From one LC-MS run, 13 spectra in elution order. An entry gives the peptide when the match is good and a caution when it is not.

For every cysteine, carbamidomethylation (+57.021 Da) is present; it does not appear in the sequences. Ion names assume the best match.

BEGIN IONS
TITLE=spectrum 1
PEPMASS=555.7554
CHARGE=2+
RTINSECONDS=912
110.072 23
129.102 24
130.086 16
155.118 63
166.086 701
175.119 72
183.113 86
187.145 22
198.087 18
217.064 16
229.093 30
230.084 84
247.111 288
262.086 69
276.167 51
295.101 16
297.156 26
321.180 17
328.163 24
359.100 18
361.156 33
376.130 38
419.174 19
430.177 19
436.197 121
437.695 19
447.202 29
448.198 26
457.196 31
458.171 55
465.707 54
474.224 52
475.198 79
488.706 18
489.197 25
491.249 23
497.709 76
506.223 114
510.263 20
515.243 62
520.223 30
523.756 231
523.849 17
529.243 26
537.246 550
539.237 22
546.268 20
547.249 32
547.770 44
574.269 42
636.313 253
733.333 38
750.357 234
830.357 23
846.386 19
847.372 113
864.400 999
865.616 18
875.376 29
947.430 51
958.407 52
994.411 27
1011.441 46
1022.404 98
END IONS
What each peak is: 175.119 is y1 +R, 276.167 is y2 +T, 436.197 is y3 +C, 537.246 is y4 +T, 636.313 is y5 +V, 750.357 is y6 +N, 864.400 is y7 +N, 1011.441 is y8 +M(+15.99), 506.223 is y8++, 247.111 is b2 +VM(+15.99), 361.156 is b3 +N, 475.198 is b4 +N, 574.269 is b5 +V, 419.174 is y3-NH3, 520.223 is y4-NH3, 733.333 is y6-NH3, 846.386 is y7-H2O, 847.372 is y7-NH3, 994.411 is y8-NH3, 474.224 is y8-CH4SO++, 497.709 is y8-NH3++, 183.113 is b2-CH4SO, 297.156 is b3-CH4SO, 458.171 is b4-NH3, 447.202 is a4, 546.268 is a5, 523.756 is precursor-CH4SO++, 229.093 is int NN, 262.086 is int M(+15.99)N, 328.163 is int NNV, 376.130 is int M(+15.99)NN
Assignment: VM(+15.99)NNVTCTR
Chance of being right: 99%
Cleavages seen: 8 of 8; Species: Homo sapiens; Peptide ends: one end was not made by the enzyme

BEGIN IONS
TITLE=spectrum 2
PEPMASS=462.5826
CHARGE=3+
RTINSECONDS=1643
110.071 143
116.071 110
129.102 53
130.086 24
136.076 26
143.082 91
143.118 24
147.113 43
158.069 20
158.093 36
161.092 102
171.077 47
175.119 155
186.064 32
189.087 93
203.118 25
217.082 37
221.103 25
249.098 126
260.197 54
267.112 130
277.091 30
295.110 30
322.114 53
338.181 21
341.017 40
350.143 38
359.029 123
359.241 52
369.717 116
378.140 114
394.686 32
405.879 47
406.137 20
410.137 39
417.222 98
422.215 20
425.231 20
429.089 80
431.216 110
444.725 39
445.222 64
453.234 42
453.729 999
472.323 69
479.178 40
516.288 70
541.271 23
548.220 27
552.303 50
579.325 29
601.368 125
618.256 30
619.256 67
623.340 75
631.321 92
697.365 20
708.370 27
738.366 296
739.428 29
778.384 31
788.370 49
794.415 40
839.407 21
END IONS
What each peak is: 147.113 is y1 +K, 541.271 is y5, 697.365 is y7 +GV, 794.415 is y8 +P, 405.879 is y12+++, 129.102 is y1-H2O, 130.086 is y1-NH3, 453.234 is y9-NH3++, 143.118 is a2, 110.071 is imm. H
Assignment: AVHGVQPGVHEAGK
Chance of being right: 50%

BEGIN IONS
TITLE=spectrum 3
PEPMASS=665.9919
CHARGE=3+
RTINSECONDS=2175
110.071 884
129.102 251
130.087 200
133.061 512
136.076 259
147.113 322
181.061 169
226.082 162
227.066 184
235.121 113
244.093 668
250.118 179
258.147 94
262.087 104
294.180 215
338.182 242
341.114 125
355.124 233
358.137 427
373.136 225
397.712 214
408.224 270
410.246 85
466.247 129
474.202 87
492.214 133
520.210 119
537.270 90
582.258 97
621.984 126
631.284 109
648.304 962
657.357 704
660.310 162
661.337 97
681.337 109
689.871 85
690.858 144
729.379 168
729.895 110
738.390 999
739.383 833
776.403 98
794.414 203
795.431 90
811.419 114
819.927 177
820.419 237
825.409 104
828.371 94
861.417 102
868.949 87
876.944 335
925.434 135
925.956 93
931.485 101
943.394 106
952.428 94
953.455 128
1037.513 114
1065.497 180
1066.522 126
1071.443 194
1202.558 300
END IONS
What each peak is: nothing assigned
Assignment: unknown

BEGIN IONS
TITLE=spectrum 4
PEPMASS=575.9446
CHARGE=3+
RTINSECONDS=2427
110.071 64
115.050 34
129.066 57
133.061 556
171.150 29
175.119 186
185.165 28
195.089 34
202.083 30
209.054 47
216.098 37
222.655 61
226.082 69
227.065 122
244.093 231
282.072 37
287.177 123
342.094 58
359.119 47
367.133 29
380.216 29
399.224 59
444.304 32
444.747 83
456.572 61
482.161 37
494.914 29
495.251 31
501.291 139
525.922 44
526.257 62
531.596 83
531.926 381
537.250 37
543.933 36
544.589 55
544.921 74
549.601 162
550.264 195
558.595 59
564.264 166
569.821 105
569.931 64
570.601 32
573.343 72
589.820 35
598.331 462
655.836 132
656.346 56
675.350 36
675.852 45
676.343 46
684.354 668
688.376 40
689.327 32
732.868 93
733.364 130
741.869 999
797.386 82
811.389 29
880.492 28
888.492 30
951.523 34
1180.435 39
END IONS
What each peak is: 175.119 is y1 +R, 444.304 is y3 +LR, 222.655 is y3++, 573.343 is y4 +E, 287.177 is y4++, 688.376 is y5 +D, 888.492 is y7 +TV, 444.747 is y7++, 501.291 is y8++ +I, 569.821 is y9++ +H, 598.331 is y10++ +G, 684.354 is y12++ +GD, 456.572 is y12+++, 741.869 is y13++ +D, 494.914 is y13+++, 244.093 is b2 +DQ, 359.119 is b3 +D, 589.820 is y10-NH3++, 675.350 is y12-H2O++, 732.868 is y13-H2O++, 797.386 is y14-NH3++, 226.082 is b2-H2O, 227.065 is b2-NH3, 342.094 is b3-NH3, 216.098 is a2, 195.089 is int GH, 367.133 is int GDGH, 110.071 is imm. H, 495.251 is y13+++ 13C, 675.852 is y12-H2O++ 13C, 733.364 is y13-H2O++ 13C
Assignment: DQDGDGHITVDELRR
Chance of being right: 99%
Cleavages seen: 10 of 14; Species: Homo sapiens; Peptide ends: one end was not made by the enzyme

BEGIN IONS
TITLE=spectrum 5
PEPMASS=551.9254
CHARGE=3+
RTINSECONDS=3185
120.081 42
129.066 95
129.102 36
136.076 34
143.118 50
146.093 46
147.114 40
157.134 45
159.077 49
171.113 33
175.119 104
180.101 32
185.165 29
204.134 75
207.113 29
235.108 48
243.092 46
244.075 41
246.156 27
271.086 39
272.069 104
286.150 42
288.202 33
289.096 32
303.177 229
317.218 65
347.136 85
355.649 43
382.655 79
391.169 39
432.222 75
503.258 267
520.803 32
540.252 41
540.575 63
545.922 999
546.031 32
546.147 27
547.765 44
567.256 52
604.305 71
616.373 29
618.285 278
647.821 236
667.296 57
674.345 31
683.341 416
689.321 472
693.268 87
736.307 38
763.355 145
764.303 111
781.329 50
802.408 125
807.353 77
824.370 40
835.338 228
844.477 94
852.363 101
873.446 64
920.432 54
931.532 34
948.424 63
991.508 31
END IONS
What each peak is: nothing assigned
Assignment: none found

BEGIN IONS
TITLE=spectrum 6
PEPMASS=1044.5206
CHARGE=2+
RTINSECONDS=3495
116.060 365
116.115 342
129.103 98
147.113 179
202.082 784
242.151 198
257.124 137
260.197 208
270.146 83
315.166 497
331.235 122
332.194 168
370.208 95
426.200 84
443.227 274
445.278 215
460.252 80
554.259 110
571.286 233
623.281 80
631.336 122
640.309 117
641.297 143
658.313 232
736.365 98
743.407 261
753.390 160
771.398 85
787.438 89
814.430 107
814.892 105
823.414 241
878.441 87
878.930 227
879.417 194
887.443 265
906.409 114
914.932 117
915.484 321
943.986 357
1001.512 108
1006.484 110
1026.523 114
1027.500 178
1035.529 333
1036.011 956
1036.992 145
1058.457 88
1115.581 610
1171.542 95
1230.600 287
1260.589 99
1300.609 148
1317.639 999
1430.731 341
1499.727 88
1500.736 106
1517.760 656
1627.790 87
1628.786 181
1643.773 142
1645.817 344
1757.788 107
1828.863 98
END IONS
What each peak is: 147.113 is y1 +K, 260.197 is y2 +L, 331.235 is y3 +A, 445.278 is y4 +N, 631.336 is y6 +GE, 787.438 is y7 +R, 1115.581 is y10 +AEQ, 1230.600 is y11 +D, 1317.639 is y12 +S, 1430.731 is y13 +I, 1517.760 is y14 +S, 1645.817 is y15 +Q, 823.414 is y15++, 887.443 is y16++ +Q, 943.986 is y17++ +L, 202.082 is b2 +SN, 315.166 is b3 +L, 443.227 is b4 +Q, 571.286 is b5 +Q, 658.313 is b6 +S, 771.398 is b7 +I, 1643.773 is b15, 1757.788 is b16 +N, 879.417 is b16++, 1828.863 is b17 +A, 914.932 is b17++, 129.103 is y1-H2O, 1026.523 is y9-H2O, 1300.609 is y12-NH3, 1499.727 is y14-H2O, 1500.736 is y14-NH3, 1627.790 is y15-H2O, 1628.786 is y15-NH3, 814.892 is y15-NH3++, 878.441 is y16-H2O++, 878.930 is y16-NH3++, 426.200 is b4-NH3, 554.259 is b5-NH3, 640.309 is b6-H2O, 641.297 is b6-NH3, 753.390 is b7-H2O, 906.409 is b17-NH3++, 743.407 is a7, 1035.529 is precursor-H2O++, 1036.011 is precursor-NH3++, 242.151 is int LQ, 257.124 is int QQ, 370.208 is int LQQ
Assignment: SNLQQSISDAEQRGENALK
Chance of being right: 99%
Cleavages seen: 14 of 18; Species: Homo sapiens; Peptide ends: one end was not made by the enzyme

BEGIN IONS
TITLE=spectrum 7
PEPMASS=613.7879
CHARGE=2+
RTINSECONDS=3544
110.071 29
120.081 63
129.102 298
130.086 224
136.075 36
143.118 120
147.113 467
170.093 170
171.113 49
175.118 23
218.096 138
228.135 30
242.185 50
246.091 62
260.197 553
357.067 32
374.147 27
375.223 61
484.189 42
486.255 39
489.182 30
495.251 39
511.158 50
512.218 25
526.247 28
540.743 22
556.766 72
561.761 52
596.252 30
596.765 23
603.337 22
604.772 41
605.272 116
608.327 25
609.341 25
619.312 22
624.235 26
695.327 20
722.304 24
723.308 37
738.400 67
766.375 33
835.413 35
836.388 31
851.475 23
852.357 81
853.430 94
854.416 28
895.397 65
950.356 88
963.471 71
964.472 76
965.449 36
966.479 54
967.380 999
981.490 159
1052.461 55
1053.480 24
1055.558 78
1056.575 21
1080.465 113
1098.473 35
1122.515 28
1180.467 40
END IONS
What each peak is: 147.113 is y1 +K, 260.197 is y2 +L, 375.223 is y3 +D, 603.337 is y5 +VE, 853.430 is y7 +D(+21.98)L, 981.490 is y8 +Q, 556.766 is y9++ +M, 246.091 is b2 +NM, 374.147 is b3 +Q, 511.158 is b4 +D(+21.98), 624.235 is b5 +L, 723.308 is b6 +V, 852.357 is b7 +E, 967.380 is b8 +D, 1080.465 is b9 +L, 129.102 is y1-H2O, 130.086 is y1-NH3, 242.185 is y2-H2O, 486.255 is y4-H2O, 835.413 is y7-H2O, 963.471 is y8-H2O, 964.472 is y8-NH3, 950.356 is b8-NH3, 218.096 is a2, 596.252 is a5, 605.272 is precursor-NH3++
Assignment: NMQDLVEDLK plus a sodium ion in place of a proton (+21.982 Da), site not determined
Chance of being right: 90%

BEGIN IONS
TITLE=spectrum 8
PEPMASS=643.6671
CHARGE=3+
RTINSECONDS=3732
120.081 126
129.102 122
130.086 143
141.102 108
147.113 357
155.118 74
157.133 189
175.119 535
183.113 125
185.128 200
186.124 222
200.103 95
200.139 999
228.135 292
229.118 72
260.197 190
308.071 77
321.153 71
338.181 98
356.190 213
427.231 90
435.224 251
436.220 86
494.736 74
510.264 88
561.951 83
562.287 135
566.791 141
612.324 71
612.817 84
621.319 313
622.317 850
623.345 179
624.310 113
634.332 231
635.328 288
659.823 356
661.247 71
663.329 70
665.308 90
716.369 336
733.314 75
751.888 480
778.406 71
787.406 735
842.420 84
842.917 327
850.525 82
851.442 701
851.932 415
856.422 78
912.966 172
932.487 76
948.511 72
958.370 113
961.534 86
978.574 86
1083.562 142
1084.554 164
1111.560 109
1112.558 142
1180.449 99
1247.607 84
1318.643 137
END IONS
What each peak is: 147.113 is y1 +K, 260.197 is y2 +L, 932.487 is y8, 566.791 is y10++ +AE, 1247.607 is y11 +D, 624.310 is y11++, 1318.643 is y12 +A, 659.823 is y12++, 716.369 is y13++ +I, 751.888 is y14++ +A, 787.406 is y15++ +A, 851.442 is y16++ +Q, 228.135 is b2 +NL, 356.190 is b3 +Q, 427.231 is b4 +A, 129.102 is y1-H2O, 130.086 is y1-NH3, 778.406 is y15-H2O++, 842.420 is y16-H2O++, 842.917 is y16-NH3++, 338.181 is b3-H2O, 200.139 is a2, 157.133 is int AI-CO, 185.128 is int AI, 200.103 is int QA
Assignment: NLQAAIADAEQRGEMALK
Chance of being right: 99%
Cleavages seen: 10 of 17; Peptide ends: one end was not made by the enzyme

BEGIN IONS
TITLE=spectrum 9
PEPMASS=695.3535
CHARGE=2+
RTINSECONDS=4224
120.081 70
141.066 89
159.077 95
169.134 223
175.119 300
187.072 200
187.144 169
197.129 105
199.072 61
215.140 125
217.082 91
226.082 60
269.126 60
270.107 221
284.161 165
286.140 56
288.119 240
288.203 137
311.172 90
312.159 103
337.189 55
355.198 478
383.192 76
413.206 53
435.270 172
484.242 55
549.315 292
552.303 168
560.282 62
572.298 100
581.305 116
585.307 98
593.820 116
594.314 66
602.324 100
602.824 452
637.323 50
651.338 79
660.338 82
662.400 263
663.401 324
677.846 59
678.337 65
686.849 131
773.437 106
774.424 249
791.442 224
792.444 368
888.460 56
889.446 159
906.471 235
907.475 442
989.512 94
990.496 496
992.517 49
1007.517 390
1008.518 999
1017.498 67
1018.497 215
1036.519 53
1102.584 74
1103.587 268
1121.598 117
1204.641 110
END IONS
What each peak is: nothing assigned
Assignment: no reliable match

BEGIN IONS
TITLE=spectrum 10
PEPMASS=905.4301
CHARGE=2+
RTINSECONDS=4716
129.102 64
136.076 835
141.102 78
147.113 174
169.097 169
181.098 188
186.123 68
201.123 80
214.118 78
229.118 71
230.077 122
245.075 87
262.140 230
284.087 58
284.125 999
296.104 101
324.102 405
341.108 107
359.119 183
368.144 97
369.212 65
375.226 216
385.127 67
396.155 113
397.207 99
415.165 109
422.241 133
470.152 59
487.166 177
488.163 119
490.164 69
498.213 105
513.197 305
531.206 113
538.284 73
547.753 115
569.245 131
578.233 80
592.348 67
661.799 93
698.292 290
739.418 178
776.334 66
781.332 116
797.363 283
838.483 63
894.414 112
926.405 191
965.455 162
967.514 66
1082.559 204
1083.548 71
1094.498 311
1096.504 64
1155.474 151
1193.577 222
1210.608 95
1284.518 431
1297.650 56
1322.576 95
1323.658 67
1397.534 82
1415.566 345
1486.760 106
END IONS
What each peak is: 147.113 is y1 +K, 422.241 is y3 +FQ, 592.348 is y5 +GL, 739.418 is y6 +F, 838.483 is y7 +V, 1082.559 is y9 +N(+0.98)E, 1210.608 is y10 +Q, 1486.760 is y12 +YL, 324.102 is b2 +YC, 487.166 is b3 +Y, 129.102 is y1-H2O, 1193.577 is y10-NH3, 296.104 is a2, 136.076 is imm. Y
Assignment: YCYLQN(+0.98)EVFGLFQK
Chance of being right: 98%
Cleavages seen: 9 of 13; Species: Homo sapiens

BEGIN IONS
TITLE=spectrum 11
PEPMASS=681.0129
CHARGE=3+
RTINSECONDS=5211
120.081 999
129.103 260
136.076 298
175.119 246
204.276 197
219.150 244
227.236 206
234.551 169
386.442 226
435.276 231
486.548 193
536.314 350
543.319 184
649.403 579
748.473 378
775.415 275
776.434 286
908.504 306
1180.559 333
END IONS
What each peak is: 175.119 is y1 +R, 435.276 is y3 +FI, 649.403 is y5 +LT, 748.473 is y6 +V, 908.504 is y7 +C, 120.081 is imm. F
Assignment: ESGAVFEAGGLNCVLTFIR with an M+1 precursor
Chance of being right: 90%
Cleavages seen: 5 of 18; Species: Homo sapiens

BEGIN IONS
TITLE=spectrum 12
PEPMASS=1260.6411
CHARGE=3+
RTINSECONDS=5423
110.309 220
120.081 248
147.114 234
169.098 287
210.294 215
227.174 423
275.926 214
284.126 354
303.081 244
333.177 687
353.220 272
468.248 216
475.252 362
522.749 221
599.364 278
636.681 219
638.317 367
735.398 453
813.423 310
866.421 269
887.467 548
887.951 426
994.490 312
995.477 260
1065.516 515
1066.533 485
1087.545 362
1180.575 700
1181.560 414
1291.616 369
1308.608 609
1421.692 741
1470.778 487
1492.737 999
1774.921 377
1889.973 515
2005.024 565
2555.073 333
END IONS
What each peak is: 147.114 is y1 +K, 333.177 is y3 +GE, 475.252 is y5 +AA, 638.317 is y6 +Y, 866.421 is y8 +DL, 994.490 is y9 +Q, 1065.516 is y10 +A, 1308.608 is y12 +QD, 1421.692 is y13 +L, 1492.737 is y14 +A, 887.467 is y17++ +PAL, 227.174 is b2 +IL, 599.364 is b5 +VCL, 735.398 is b13++, 1889.973 is b17, 2005.024 is b18 +D, 813.423 is b15-H2O++, 169.098 is int PA, 284.126 is int DPA, 353.220 is int PALA, 120.081 is imm. F
Assignment: ILVCLLQGSRDDVSSFVDPALALQDAQDLYAAGEK with an M+2 precursor
Chance of being right: 90%
Cleavages seen: 15 of 34; Species: Homo sapiens

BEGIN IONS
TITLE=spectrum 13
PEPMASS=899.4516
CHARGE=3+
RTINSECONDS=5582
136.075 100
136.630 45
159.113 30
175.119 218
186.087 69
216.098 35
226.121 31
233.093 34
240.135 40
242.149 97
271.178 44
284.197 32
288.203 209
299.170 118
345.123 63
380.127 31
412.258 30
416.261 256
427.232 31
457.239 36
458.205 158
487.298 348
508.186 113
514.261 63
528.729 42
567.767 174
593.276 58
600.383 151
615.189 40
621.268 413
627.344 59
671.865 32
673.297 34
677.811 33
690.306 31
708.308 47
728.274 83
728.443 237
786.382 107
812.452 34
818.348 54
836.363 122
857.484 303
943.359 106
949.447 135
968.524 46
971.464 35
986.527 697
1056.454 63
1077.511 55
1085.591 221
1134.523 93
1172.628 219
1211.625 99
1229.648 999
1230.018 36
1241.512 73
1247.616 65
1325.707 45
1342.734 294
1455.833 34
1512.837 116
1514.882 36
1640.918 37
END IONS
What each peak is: 175.119 is y1 +R, 288.203 is y2 +L, 416.261 is y3 +Q, 487.298 is y4 +A, 600.383 is y5 +L, 728.443 is y6 +Q, 857.484 is y7 +E, 986.527 is y8 +E, 1085.591 is y9 +V, 1172.628 is y10 +S, 1229.648 is y11 +G, 1342.734 is y12 +I, 671.865 is y12++, 1512.837 is y14 +GL, 615.189 is b4, 728.274 is b5 +L, 943.359 is b7 +SQ, 1056.454 is b8 +I, 271.178 is y2-NH3, 968.524 is y8-H2O, 1325.707 is y12-NH3, 186.087 is int QG, 216.098 is int SQ, 242.149 is int QL, 284.197 is int GLI, 299.170 is int IQG, 412.258 is int IQGL, 427.232 is int QIQG, 457.239 is int QLSQ, 136.075 is imm. Y
Assignment: YCM(+31.99)QLSQIQGLIGSVEEQLAQLR
Chance of being right: 90%
Cleavages seen: 17 of 22; Species: Homo sapiens

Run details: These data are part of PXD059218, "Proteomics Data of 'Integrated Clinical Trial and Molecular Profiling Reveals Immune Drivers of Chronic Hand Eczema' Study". This sample is of Homo sapiens origin. Protease: trypsin. Instrument = Orbitrap Exploris 480; fragmentation = HCD.